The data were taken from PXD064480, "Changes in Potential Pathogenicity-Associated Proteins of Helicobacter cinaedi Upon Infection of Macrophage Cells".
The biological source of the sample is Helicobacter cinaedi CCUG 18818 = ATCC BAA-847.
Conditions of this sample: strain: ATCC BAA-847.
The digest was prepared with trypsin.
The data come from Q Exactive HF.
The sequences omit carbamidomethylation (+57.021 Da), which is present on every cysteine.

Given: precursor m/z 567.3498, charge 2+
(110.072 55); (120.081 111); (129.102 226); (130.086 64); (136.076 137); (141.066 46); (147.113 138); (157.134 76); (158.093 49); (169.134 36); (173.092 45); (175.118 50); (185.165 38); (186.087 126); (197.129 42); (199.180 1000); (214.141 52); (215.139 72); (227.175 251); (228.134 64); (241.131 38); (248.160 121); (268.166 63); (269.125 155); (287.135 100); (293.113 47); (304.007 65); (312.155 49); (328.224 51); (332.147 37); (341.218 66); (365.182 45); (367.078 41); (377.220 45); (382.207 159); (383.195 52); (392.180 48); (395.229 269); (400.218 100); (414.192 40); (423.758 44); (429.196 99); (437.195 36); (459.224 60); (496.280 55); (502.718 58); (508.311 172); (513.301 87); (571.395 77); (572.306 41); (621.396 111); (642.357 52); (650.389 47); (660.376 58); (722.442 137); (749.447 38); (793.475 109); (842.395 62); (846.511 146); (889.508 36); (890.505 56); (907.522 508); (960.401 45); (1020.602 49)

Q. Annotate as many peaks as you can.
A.
* 147.113 = y1 +K
* 248.160 = y2 +T
* 395.229 = y3 +F
* 508.311 = y4 +L
* 621.396 = y5 +L
* 722.442 = y6 +T
* 793.475 = y7 +A
* 907.522 = y8 +N
* 1020.602 = y9 +I
* 227.175 = b2 +LI
* 341.218 = b3 +N
* 513.301 = b5 +AT
* 129.102 = y1-H2O
* 130.086 = y1-NH3
* 377.220 = y3-H2O
* 889.508 = y8-H2O
* 890.505 = y8-NH3
* 496.280 = b5-NH3
* 199.180 = a2
* 158.093 = int(NA-CO)
* 173.092 = int(AT)
* 186.087 = int(NA)
* 197.129 = int(TL-H2O)
* 215.139 = int(TL)
* 228.134 = int(IN)
* 269.125 = int(NAT-H2O)
* 287.135 = int(NAT)
* 328.224 = int(TLL)
* 400.218 = int(INAT)
* 120.081 = imm F

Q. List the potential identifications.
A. LINATLLFTK, 99%

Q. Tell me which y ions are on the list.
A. y1, y2, y3, y4, y5, y6, y7, y8 and y9.